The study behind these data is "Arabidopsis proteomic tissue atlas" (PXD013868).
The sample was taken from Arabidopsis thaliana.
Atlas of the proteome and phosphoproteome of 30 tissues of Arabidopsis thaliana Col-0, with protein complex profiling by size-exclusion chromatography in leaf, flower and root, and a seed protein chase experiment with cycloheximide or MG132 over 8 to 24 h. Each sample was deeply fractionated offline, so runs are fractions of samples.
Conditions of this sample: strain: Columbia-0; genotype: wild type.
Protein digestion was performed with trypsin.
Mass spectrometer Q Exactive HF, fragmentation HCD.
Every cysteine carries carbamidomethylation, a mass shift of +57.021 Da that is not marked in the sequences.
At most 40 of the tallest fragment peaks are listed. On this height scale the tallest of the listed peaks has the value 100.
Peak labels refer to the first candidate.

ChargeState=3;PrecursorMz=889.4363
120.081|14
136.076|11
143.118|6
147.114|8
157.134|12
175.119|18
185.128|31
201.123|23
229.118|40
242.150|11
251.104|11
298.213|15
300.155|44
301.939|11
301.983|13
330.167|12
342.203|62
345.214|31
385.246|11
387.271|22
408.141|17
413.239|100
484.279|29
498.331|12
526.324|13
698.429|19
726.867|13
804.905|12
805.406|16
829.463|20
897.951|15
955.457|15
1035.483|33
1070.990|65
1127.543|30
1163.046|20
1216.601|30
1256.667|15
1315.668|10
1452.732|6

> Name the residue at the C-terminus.
Arginine [R].

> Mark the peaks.
157.134: internal IA-CO, 175.119: y1, 185.128: internal IA, 201.123: a2, 229.118: b2, 298.213: internal IAL, 300.155: internal DIA, 342.203: b3, 385.246: a4, 387.271: y3, 413.239: b4, 498.331: a5, 526.324: b5, 726.867: y13²⁺, 804.905: y15²⁺, 805.406: y15²⁺ iso1, 829.463: y7, 897.951: y17²⁺, 955.457: y18²⁺, 1035.483: y19²⁺, 1070.990: y20²⁺, 1127.543: y21²⁺, 1163.046: y22²⁺, 1216.601: y11, 1315.668: y12, 1452.732: y13

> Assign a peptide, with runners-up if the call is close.
IDIALACDADGVHVGQSDMPVDLVR
Reliability: 0.99